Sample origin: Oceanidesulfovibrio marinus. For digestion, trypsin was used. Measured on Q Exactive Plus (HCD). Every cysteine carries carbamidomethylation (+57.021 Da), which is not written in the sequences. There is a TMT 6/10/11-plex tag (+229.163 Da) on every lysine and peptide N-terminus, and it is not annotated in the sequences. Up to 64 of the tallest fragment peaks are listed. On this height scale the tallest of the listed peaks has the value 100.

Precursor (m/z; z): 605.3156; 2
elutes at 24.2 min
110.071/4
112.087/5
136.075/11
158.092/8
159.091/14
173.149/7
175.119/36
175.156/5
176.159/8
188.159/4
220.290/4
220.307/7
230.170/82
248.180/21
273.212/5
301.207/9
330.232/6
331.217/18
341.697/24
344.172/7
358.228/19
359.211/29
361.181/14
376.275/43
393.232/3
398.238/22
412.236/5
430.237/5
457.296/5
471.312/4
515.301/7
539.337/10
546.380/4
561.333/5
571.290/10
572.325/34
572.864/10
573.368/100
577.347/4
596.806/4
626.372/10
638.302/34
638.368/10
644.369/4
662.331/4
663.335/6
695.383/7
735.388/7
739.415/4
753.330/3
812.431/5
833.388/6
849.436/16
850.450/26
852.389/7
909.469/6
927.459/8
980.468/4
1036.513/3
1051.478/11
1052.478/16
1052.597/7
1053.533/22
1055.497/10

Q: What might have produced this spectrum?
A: {"QVDYNWR": "99%"}

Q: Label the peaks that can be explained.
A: y1 = 175.12; y4 = 638.30; y5 = 753.33; b1 = 358.23; b2 = 457.30; b3 = 572.33; b4 = 735.39; b5 = 849.44; y1-NH3 = 158.09; y2-NH3 = 344.17; a1 = 330.23; p-NH3 2+ = 596.81; R-NH3 immonium = 112.09; Y immonium = 136.08; W immonium = 159.09; intact tag = 230.17

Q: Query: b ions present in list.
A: b1, b2, b3, b4 and b5.

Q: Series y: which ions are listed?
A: y1, y4 and y5.

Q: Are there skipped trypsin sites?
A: Zero.

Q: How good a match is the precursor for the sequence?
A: By calculation the m/z is 605.3143, which means an error of +2.1 ppm.